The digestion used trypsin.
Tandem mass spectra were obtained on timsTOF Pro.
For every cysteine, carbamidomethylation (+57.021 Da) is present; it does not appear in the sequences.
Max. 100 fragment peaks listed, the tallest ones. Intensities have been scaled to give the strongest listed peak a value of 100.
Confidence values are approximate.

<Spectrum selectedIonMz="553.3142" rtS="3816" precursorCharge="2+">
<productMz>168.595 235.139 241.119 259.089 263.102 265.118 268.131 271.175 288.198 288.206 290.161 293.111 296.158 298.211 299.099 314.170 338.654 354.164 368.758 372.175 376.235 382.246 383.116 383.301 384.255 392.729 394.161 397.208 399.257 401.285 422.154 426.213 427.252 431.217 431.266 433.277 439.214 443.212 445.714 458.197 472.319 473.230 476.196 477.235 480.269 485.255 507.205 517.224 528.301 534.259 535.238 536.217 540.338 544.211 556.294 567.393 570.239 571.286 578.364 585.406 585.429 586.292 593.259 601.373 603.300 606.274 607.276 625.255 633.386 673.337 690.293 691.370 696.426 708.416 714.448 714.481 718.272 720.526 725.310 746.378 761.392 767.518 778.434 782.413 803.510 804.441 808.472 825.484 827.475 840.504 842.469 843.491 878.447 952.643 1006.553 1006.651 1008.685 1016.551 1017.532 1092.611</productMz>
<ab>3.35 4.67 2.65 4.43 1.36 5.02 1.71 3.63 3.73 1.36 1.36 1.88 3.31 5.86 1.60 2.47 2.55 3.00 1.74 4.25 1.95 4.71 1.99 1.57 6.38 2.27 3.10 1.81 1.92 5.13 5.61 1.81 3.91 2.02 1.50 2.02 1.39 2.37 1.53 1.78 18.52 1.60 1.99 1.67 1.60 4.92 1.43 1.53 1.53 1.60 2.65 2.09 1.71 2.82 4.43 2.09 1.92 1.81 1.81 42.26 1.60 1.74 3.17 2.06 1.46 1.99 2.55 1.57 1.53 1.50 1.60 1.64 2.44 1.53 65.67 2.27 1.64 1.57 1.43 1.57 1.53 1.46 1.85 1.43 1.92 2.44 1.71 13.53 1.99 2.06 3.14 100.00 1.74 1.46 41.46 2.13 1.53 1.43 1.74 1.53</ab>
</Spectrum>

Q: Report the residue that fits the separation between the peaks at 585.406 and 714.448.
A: The peaks are 129.042 apart, matching glutamate (E) with residue mass 129.043.

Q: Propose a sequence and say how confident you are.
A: {"VYEELALLR": 0.99}

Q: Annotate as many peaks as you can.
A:
259.089  int. EE
265.118  int. YE-CO
271.175  y2-NH3
293.111  int. YE
296.158  int. ELA-H2O
298.211  int. LAL
314.170  int. ELA
354.164  int. EEL-H2O
372.175  int. EEL
384.255  y3-NH3
401.285  y3
422.154  int. YEE
427.252  int. ELAL
443.212  int. EELA
472.319  y4
535.238  int. YEEL
585.406  y5
714.448  y6
825.484  y7-H2O
843.491  y7
1006.553  y8

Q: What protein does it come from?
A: C3/C5 convertase (Bf/C2B, Q9YIC5, Cyprinus carpio), residues 433 to 441 (shared; other genes: 6).